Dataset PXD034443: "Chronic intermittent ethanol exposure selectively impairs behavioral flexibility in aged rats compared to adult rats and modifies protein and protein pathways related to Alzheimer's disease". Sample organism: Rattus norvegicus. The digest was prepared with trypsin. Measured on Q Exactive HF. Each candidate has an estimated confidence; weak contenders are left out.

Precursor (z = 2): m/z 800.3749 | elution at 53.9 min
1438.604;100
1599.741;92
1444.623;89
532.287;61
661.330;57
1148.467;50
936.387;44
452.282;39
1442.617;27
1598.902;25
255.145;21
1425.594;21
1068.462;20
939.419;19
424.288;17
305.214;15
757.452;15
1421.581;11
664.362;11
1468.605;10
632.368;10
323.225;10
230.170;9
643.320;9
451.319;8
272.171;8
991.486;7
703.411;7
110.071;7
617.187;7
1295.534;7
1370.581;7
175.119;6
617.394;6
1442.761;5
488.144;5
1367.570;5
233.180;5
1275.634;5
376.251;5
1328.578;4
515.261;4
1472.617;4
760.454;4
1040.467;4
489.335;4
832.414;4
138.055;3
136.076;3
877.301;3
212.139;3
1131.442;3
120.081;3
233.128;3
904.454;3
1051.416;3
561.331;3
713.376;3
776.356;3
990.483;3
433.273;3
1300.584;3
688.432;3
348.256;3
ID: (tmtpro)-FPDC(cam)DEPYPR
Certainty: 0.99
Elemental formula: C65[13C]7H103N15[15N]2O22S
Theoretical neutral mass: 1598.7360 Da
Precursor mass error: -0.5 ppm
Backbone bonds with an ion: 8 of 9
Protein's organism: Rattus norvegicus
Residues whose order the peaks leave open: P7-Y8
Marked peaks: 175.119 = y1 +R, 272.171 = y2 +P, 532.287 = y4 +PY, 661.330 = y5 +E, 776.356 = y6 +D, 936.387 = y7 +C(cam), 1051.416 = y8 +D, 1148.467 = y9 +P, 452.282 = b1 +(tmtpro)-F, 664.362 = b3 +PD, 939.419 = b5 +C(cam)D, 1068.462 = b6 +E, 1328.578 = b8 +PY, 255.145 = y2-NH3, 515.261 = y4-NH3, 643.320 = y5-H2O, 1131.442 = y9-NH3, 424.288 = a1, 1040.467 = a6, 1300.584 = a8, 1599.741 = precursor, 488.144 = int PDC(cam)D, 617.187 = int PDC(cam)DE, 120.081 = F immonium, 136.076 = Y immonium, 305.214 = tag ion